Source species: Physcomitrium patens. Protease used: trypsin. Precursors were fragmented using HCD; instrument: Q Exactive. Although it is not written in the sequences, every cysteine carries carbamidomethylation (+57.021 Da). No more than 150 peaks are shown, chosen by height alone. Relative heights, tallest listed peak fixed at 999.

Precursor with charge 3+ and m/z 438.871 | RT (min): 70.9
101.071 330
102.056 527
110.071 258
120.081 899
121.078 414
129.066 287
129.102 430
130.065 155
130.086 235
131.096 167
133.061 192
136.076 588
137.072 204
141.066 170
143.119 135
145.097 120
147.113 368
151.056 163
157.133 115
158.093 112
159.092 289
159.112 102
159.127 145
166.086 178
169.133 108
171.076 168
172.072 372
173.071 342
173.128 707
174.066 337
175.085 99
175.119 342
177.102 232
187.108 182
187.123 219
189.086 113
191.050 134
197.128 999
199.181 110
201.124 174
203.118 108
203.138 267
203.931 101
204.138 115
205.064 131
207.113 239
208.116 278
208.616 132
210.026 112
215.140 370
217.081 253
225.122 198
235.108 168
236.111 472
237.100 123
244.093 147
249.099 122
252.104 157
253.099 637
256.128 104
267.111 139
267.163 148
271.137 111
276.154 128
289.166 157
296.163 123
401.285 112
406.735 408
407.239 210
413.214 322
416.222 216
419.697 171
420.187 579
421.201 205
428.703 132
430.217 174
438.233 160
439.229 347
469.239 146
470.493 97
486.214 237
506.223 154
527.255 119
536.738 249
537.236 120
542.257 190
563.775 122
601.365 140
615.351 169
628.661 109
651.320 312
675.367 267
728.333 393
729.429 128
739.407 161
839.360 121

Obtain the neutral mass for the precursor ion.
1313.591 Da, from (m/z − 1.00728) × 3.

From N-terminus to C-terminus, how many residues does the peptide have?
The peptide is 10 residues long.

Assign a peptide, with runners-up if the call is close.
ELTDQWEHEK - 99%

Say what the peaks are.
147.113 y1 +K
276.154 y2 +E
413.214 y3 +H
207.113 y3(2+)
542.257 y4 +E
728.333 y5 +W
428.703 y6(2+) +Q
486.214 y7(2+) +D
536.738 y8(2+) +T
129.102 y1-H2O
130.086 y1-NH3
839.360 y6-NH3
419.697 y6-H2O(2+)
420.187 y6-NH3(2+)
225.122 b2-H2O
102.056 a1
215.140 a2
101.071 imm. Q
110.071 imm. H
159.092 imm. W
537.236 y8(2+) isotope

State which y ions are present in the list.
y1, y2, y3, y4, y5, y6, y7 and y8.

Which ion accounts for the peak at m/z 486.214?
The signal at m/z 486.214 is annotated y7(2+): the last 7 residues (DQWEHEK), charge 2+.